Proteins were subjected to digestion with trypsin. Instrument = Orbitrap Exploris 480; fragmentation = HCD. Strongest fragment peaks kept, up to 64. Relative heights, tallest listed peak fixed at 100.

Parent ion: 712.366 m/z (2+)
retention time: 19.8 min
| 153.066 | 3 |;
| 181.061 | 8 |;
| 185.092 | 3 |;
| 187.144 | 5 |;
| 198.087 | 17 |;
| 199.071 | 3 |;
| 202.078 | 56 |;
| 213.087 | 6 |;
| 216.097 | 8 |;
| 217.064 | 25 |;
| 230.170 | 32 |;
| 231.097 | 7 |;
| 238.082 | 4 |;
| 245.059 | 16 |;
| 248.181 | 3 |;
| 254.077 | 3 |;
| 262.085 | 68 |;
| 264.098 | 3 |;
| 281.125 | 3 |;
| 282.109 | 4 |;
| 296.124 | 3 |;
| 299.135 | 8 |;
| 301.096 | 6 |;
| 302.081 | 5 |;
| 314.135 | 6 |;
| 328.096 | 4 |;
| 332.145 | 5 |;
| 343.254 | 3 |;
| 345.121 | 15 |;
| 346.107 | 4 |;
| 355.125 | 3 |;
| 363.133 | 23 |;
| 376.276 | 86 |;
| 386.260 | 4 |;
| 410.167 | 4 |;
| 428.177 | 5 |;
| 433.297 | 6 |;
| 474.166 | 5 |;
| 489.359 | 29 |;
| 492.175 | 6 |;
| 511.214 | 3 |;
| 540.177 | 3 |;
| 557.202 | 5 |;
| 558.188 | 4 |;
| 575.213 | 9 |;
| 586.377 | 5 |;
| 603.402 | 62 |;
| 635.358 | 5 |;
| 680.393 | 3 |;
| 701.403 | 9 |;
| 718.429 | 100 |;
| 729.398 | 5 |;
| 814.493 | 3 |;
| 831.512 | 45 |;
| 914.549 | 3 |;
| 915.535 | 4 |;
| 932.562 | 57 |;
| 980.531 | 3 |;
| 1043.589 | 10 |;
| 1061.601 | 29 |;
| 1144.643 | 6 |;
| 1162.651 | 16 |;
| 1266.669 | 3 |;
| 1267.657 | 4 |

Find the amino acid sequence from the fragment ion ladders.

In neutral form, the 2+ precursor at m/z 712.366 has a mass of 1422.717 Da.

y series, read from the C-terminus, starting from water plus a proton (19.018):
y1 376.276: +357.258 = K(+229.16)
y2 489.359: +113.083 = L/I
y3 603.402: +114.043 = N
y4 718.429: +115.027 = D
y5 831.512: +113.083 = L/I
y6 932.562: +101.050 = T
y7 1061.601: +129.039 = E
y8 1162.651: +101.050 = T
Beyond the last y ion, up to the whole peptide (MH+): 261.07 = perhaps C(+57.02) + T, or M(+15.99) + N (order unknown)

Stepping through the b ions from the N-terminus, beginning from a proton (1.007):
b2 262.085: +261.078 = perhaps C(+57.02) + T, or M(+15.99) + N (order unknown)
b3 363.133: +101.048 = T
b4 492.175: +129.042 = E

Together the steps give [261.078 Da]TETLDNLK[+229.1629], with each open stretch written as its mass. Leu and Ile weigh the same, so both are written L.

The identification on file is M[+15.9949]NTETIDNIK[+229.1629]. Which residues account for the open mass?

M[+15.9949]N accounts for the 261.078 gap (calc. 261.078).
Its calculated mass is 1422.723 Da, and the precursor gives 1422.717.

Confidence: near certain, 99%
Peak annotations: b2-CH4SO at 198.09 | internal-TE-H2O at 213.09 | internal-NT at 216.10 | tag ion at 230.17 | internal-TE at 231.10 | b2-NH3 at 245.06 | b2 at 262.09 | b3-CH4SO at 299.14 | internal-TET-H2O at 314.14 | internal-TET at 332.15 | b3-H2O at 345.12 | b3-NH3 at 346.11 | b3 at 363.13 | y1 at 376.28 | b4-CH4SO at 428.18 | b4-H2O at 474.17 | y2 at 489.36 | b4 at 492.18 | b5-H2O at 575.21 | y3-NH3 at 586.38 | y3 at 603.40 | y4-NH3 at 701.40 | y4 at 718.43 | y5-NH3 at 814.49 | y5 at 831.51 | y6-H2O at 914.55 | y6-NH3 at 915.54 | y6 at 932.56 | y7-H2O at 1043.59 | y7 at 1061.60 | y8-H2O at 1144.64 | y8 at 1162.65